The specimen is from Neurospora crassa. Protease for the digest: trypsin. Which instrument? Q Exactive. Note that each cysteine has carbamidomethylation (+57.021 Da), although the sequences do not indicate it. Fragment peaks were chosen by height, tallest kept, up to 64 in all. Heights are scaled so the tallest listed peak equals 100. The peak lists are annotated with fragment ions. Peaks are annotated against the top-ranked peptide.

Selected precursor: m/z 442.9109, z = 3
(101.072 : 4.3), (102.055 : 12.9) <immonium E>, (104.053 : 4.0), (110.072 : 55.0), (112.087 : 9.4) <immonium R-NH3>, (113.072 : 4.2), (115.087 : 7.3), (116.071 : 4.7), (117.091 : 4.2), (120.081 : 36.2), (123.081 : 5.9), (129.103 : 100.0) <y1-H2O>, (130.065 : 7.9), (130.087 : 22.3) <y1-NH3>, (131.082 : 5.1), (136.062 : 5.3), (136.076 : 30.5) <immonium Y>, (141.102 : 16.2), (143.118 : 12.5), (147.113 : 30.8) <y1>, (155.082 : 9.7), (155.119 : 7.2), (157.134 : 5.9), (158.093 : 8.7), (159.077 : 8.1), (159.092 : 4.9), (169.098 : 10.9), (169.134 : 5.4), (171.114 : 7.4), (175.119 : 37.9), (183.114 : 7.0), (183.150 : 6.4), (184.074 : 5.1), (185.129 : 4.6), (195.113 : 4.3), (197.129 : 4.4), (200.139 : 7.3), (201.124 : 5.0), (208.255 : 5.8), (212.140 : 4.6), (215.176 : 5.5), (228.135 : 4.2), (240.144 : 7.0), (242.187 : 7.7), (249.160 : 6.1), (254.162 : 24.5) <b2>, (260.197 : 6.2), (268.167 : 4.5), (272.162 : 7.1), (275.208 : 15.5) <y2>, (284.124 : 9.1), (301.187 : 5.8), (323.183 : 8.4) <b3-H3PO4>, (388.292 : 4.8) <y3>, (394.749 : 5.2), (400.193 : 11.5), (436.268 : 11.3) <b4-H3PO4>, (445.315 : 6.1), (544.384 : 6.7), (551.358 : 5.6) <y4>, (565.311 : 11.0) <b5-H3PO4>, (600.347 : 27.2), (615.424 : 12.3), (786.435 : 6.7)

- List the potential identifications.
  1. RPS[+79.9663]LELYIKK	very strong, 98%

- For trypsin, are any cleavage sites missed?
  n = 1; after K9.